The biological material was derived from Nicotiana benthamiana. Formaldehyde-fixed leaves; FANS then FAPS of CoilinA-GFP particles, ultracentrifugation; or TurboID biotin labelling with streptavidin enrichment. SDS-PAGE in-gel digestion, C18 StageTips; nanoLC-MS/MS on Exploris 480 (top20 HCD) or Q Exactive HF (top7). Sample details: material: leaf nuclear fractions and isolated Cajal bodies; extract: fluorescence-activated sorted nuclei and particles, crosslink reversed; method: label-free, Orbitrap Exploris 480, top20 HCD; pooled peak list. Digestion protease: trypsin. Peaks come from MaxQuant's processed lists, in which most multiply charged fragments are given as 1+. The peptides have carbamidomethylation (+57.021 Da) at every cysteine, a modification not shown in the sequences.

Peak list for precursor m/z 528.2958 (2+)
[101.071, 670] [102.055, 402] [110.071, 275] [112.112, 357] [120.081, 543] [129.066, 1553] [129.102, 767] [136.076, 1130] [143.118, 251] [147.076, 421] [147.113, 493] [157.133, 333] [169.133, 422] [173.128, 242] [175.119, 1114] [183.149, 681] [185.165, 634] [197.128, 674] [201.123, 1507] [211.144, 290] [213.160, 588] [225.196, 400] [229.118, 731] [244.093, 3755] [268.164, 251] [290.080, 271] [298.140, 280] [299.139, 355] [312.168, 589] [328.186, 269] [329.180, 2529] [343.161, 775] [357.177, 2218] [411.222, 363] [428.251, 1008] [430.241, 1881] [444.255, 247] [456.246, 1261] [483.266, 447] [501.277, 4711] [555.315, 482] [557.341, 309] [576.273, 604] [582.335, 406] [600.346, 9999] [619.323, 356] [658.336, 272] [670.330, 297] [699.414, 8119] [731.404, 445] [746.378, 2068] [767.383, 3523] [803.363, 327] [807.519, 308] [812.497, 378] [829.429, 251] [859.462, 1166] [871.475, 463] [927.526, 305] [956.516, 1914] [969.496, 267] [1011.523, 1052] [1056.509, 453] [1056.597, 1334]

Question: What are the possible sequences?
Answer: {"GADIVVATPGR": "99%"}

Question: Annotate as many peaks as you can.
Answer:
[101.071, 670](a2) [102.055, 402](?) [110.071, 275](?) [112.112, 357](?) [120.081, 543](?) [129.066, 1553](b2) [129.102, 767](?) [136.076, 1130](?) [143.118, 251](?) [147.076, 421](?) [147.113, 493](?) [157.133, 333](?) [169.133, 422](?) [173.128, 242](?) [175.119, 1114](y1) [183.149, 681](?) [185.165, 634](int. IV-CO) [197.128, 674](?) [201.123, 1507](int. DI-CO) [211.144, 290](?) [213.160, 588](int. IV) [225.196, 400](?) [229.118, 731](int. DI) [244.093, 3755](b3) [268.164, 251](?) [290.080, 271](?) [298.140, 280](?) [299.139, 355](?) [312.168, 589](y3-NH3) [328.186, 269](int. DIV) [329.180, 2529](a4) [343.161, 775](?) [357.177, 2218](b4) [411.222, 363](?) [428.251, 1008](a5) [430.241, 1881](y4) [444.255, 247](?) [456.246, 1261](b5) [483.266, 447](y5-H2O) [501.277, 4711](y5) [555.315, 482](b6) [557.341, 309](?) [576.273, 604](?) [582.335, 406](y6-H2O) [600.346, 9999](y6) [619.323, 356](?) [658.336, 272](?) [670.330, 297](?) [699.414, 8119](y7) [731.404, 445](?) [746.378, 2068](?) [767.383, 3523](?) [803.363, 327](?) [807.519, 308](?) [812.497, 378](y8) [829.429, 251](?) [859.462, 1166](?) [871.475, 463](?) [927.526, 305](y9) [956.516, 1914](?) [969.496, 267](?) [1011.523, 1052](?) [1056.509, 453](?) [1056.597, 1334](?)